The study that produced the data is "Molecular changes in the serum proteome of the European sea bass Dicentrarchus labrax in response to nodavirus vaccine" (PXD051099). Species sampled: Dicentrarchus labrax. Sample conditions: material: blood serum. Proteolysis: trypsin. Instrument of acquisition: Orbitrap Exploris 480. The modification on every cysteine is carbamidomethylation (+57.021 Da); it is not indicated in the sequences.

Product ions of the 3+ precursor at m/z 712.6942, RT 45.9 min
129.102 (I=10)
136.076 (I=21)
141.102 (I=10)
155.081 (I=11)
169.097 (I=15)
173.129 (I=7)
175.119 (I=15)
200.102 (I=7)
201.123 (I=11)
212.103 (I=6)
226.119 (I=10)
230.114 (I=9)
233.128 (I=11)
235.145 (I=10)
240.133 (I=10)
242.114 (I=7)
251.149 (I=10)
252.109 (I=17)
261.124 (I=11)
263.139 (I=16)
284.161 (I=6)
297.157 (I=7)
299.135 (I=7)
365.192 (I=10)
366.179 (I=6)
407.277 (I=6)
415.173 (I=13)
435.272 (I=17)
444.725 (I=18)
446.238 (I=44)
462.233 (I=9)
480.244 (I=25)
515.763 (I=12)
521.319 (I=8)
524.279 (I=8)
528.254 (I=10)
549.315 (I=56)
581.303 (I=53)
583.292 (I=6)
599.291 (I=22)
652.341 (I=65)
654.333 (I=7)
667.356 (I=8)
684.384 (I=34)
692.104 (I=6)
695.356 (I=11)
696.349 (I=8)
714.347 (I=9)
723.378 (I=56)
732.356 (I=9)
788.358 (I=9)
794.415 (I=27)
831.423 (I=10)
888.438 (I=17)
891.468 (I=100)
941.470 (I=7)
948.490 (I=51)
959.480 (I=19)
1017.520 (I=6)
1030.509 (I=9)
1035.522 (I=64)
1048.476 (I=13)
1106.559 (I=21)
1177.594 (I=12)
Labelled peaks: 175.119 -> y1 +R; 524.279 -> y4 +TFT; 581.303 -> y5 +G; 652.341 -> y6 +A; 723.378 -> y7 +A; 794.415 -> y8 +A; 891.468 -> y9 +P; 446.238 -> y9(2+); 948.490 -> y10 +G; 1035.522 -> y11 +S; 1106.559 -> y12 +A; 1177.594 -> y13 +A; 201.123 -> b2 +LS; 732.356 -> b7; 831.423 -> b8 +V; 888.438 -> b9 +G; 959.480 -> b10 +A; 1030.509 -> b11 +A; 1017.520 -> y11-H2O; 284.161 -> b3-H2O; 714.347 -> b7-H2O; 941.470 -> b10-H2O; 173.129 -> a2; 141.102 -> PA-CO internal; 155.081 -> GP internal; 169.097 -> PA internal; 200.102 -> GAA internal; 212.103 -> TQ-H2O internal; 226.119 -> GPA internal; 230.114 -> TQ internal; 240.133 -> PAA internal; 242.114 -> SGP internal; 297.157 -> GPAA internal
Assignment: LSTQSSQVGAAASGPAAAGTFTR (very strong, 99%)
Mods: none
Share of listed intensity explained: 63%
Backbone bonds with an ion: 15 of 22
Measured neutral mass: 2135.061 Da
Stretches of unproven order: L1-S2, T3-Q7, T20-T22